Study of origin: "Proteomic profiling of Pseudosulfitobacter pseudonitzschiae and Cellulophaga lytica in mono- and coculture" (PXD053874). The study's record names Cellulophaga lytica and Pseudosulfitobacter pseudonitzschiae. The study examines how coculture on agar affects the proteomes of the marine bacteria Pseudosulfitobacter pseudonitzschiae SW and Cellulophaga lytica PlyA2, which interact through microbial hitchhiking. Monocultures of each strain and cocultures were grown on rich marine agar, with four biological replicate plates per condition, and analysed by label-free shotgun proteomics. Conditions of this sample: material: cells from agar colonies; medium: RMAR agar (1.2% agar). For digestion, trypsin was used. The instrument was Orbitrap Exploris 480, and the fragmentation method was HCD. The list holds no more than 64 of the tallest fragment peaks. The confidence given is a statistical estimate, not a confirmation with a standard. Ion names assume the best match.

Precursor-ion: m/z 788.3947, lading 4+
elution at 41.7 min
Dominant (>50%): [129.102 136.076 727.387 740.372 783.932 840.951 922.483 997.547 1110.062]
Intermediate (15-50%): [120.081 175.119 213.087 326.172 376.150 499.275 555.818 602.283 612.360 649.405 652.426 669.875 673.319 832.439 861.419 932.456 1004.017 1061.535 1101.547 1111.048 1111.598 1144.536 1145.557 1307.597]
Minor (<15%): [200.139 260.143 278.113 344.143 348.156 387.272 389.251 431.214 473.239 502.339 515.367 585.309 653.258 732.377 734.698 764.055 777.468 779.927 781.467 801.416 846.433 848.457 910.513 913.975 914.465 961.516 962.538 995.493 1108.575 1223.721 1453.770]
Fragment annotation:
mz,ion
175.119,y1 +R
387.272,y3 +LV
515.367,y4 +K
652.426,y5 +H
781.467,y6 +E
910.513,y7 +E
997.547,y8 +S
499.275,y8^2+
555.818,y9^2+ +L
1223.721,y10 +L
612.360,y10^2+
669.875,y11^2+ +D
1453.770,y12 +D
727.387,y12^2+
783.932,y13^2+ +I
840.951,y14^2+ +N
922.483,y15^2+ +Y
1004.017,y16^2+ +Y
1061.535,y17^2+ +D
1110.062,y18^2+ +P
740.372,y18^3+
764.055,y19^3+ +A
260.143,b2 +MK
585.309,b5 +PDL
732.377,b6 +F
861.419,b7 +E
431.214,b7^2+
932.456,b8 +A
1144.536,b10 +PD
1307.597,b11 +Y
832.439,y14-17^2+
913.975,y15-17^2+
995.493,y16-17^2+
1101.547,y18-17^2+
213.087,int PD
278.113,int YN
326.172,int PDL
344.143,int IDD
348.156,int FEA
376.150,int PDY
473.239,int PDLF
602.283,int PDLFE
653.258,int PDYYN
673.319,int PDLFEA
120.081,imm. F
136.076,imm. Y
Possible identities:
1) MKPDLFEAPDYYNIDDLLSEEHKLVR: 99%
PTMs: none
Chemical formula: C142H216N34O45S
Precursor mass error: +3.7 ppm
Taxon: Cellulophaga lytica
Precursor neutral mass: 3149.550 Da
Residues whose order the peaks leave open: M1-K2, P3-L5, L24-V25
Apparently also in the isolation window: APAVEHPDEMWDKVIEVNQNAQFILTR/4 at m/z 788.40, with y3 389.251, y4 502.339, y5 649.405, y6 777.468, y8 962.538